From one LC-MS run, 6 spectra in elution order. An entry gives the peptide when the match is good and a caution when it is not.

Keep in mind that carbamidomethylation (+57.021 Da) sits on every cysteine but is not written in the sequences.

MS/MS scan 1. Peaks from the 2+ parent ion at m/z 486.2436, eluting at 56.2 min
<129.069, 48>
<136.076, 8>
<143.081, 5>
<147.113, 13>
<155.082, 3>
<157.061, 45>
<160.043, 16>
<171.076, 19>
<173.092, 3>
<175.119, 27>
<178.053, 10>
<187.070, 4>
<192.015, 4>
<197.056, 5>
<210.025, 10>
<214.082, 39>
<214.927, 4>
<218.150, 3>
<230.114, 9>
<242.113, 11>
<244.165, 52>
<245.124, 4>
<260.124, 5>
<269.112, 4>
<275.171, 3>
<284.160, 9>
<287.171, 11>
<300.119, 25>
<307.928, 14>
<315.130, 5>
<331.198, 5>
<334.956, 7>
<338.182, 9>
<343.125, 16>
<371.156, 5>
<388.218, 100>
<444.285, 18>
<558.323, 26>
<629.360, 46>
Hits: not identified

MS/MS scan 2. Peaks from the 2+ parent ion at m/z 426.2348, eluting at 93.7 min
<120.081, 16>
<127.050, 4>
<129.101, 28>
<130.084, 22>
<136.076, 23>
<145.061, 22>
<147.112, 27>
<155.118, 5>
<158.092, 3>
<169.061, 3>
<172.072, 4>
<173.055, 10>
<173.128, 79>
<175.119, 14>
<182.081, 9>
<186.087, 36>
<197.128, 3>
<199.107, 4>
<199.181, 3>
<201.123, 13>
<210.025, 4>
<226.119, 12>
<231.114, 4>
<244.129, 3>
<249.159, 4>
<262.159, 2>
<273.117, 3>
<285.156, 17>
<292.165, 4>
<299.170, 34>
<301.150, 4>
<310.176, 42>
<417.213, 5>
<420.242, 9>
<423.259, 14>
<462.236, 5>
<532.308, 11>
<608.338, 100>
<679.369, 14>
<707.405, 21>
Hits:
#1 (carb)-TVGQLYK, probability 0.90
Formula: C38H62N10O12
Peak annotations:
147.112 → y1
310.176 → y2
423.259 → y3
608.338 → y5
707.405 → y6
145.061 → b1
244.129 → b2
301.150 → b3
129.101 → y1-18
130.084 → y1-17
292.165 → y2-18
226.119 → b2-18
158.092 → int. GQ-28
186.087 → int. GQ
285.156 → int. VGQ
299.170 → int. GQL
462.236 → int. GQLY
136.076 → Imm-Y

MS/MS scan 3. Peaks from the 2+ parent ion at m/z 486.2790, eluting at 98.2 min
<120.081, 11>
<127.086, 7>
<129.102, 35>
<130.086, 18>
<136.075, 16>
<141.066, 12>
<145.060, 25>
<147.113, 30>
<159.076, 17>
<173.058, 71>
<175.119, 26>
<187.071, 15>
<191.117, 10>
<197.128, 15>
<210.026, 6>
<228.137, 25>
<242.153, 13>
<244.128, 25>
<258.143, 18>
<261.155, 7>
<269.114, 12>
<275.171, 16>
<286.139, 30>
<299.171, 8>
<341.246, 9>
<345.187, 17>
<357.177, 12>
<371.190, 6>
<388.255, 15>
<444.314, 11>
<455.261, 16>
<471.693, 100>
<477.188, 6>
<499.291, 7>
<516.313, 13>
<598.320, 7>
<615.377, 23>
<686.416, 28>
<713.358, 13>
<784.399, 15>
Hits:
#1 (carb)-ELAVQIQK, probability 0.90
Formula: C42H74N12O14
Peak annotations:
147.113 → y1
275.171 → y2
388.255 → y3
516.313 → y4
615.377 → y5
686.416 → y6
173.058 → b1
286.139 → b2
357.177 → b3
129.102 → y1-18
130.086 → y1-17
499.291 → y4-17
145.060 → a1
258.143 → a2
299.171 → int. AVQ

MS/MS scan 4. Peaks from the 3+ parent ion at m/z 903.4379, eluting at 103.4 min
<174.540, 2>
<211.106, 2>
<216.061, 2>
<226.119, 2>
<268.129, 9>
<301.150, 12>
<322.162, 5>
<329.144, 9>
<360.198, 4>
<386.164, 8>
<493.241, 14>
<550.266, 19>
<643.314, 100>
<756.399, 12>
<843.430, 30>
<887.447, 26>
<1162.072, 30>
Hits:
#1 NIAENTLVPGDRNEHLDAGNSEGQR selected as M+2, probability 0.20
#2 EEAQAKAQEAEALYQACVREANAR selected as M+2, probability 0.20
Peak annotations, taking the likeliest candidate:
360.198 → y3
643.314 → b6
756.399 → b7
887.447 → b16^2+
211.106 → b2-17

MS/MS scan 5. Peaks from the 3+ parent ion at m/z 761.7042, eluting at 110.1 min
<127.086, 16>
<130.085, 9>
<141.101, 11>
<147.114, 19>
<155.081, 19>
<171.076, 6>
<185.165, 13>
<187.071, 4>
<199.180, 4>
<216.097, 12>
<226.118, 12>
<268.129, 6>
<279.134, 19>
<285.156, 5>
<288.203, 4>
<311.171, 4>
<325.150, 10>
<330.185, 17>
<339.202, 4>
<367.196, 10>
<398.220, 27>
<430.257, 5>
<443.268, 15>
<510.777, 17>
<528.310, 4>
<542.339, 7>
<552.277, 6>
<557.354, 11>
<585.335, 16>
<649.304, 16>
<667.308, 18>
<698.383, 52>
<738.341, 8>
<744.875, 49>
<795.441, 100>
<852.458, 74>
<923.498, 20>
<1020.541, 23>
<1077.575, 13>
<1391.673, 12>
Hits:
#1 GEGGPP(ox)GVAGPP(ox)GGSGPAGPP(ox)GPQGVK, probability 0.65
Peak annotations:
147.114 → y1
528.310 → y5
585.335 → y6
698.383 → y7
795.441 → y8
398.220 → y8^2+
852.458 → y9
923.498 → y10
1020.541 → y11
510.777 → y11^2+
1077.575 → y12
1391.673 → y16
744.875 → y17^2+
187.071 → b2
667.308 → b8
738.341 → b9
130.085 → y1-17
649.304 → b8-18
216.097 → a3
127.086 → int. GP-28
155.081 → int. GP
171.076 → int. P(ox)G
226.118 → int. PQ
268.129 → int. GPP(ox)
285.156 → int. QGV
325.150 → int. GGPP(ox)
367.196 → int. PP(ox)GV
552.277 → int. P(ox)GPQGV

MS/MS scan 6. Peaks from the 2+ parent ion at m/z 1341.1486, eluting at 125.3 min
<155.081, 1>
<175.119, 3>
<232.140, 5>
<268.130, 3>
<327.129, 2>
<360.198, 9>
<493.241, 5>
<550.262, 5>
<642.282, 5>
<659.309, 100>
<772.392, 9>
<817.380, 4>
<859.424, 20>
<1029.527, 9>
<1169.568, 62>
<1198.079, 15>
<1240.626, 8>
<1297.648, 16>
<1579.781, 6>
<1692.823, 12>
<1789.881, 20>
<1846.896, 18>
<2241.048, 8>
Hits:
#1 GDIGPP(ox)GPQGPP(ox)GPQGPNGLSIP(ox)GEQGR, probability 0.35
Peak annotations:
175.119 → y1
232.140 → y2
360.198 → y3
659.309 → y6
772.392 → y7
859.424 → y8
1029.527 → y10
1240.626 → y12
1297.648 → y13
1579.781 → y16
1692.823 → y17
1789.881 → y18
1846.896 → y19
642.282 → y6-17
268.130 → b3-18
817.380 → b9-18
155.081 → int. GP
493.241 → int. PP(ox)GPQ
550.262 → int. PP(ox)GPQG

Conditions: The sample was sourced from Homo sapiens. The digest was prepared with trypsin. Data acquired on Q Exactive.